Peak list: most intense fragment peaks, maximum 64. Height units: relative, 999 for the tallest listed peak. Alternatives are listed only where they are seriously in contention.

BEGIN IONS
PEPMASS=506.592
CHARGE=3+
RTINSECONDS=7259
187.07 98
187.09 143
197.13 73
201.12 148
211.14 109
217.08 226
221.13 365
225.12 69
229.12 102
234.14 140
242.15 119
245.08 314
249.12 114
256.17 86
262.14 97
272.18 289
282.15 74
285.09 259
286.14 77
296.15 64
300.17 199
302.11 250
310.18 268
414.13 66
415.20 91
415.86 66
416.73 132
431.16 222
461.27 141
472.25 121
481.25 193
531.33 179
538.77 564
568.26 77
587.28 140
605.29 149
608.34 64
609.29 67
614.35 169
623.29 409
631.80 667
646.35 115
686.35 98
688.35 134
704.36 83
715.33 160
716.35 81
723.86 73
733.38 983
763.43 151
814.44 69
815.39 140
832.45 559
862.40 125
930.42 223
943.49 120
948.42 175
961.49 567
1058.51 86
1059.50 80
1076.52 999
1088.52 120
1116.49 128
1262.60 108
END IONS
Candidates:
1) AALWDEVSDRLDK, 99%
Calculated mass: 1516.7522 Da | Share of listed intensity explained: 66% | Cleavages seen: 10 of 12 | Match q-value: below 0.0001 | From protein: Phosphate import ATP-binding protein PstB (pstB, Q8KDZ5) | Protein's organism: Chlorobaculum tepidum
Labelled peaks:
201.12 internal-EV-CO
217.08 internal-DE-CO
229.12 internal-EV
245.08 internal-DE
256.17 b3
262.14 y2
272.18 internal-LW-CO
300.17 internal-LW
302.11 internal-WD
415.20 internal-LWD
416.73 y7++
431.16 internal-WDE
472.25 y8-H2O++
481.25 y8++
531.33 y4
538.77 y9++
623.29 y10-NH3++
631.80 y10++
646.35 y5
688.35 y11++
716.35 y6-NH3
723.86 y12++
733.38 y6
814.44 y7-H2O
832.45 y7
943.49 y8-H2O
961.49 y8
1058.51 y9-H2O
1059.50 y9-NH3
1076.52 y9
1262.60 y10

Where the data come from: Material from Chlorobaculum tepidum TLS was analysed. Experimental condition: material: whole cell lysate; time: 20 hours post incubation. The peptides come from proteins digested with trypsin. Fragmentation = HCD.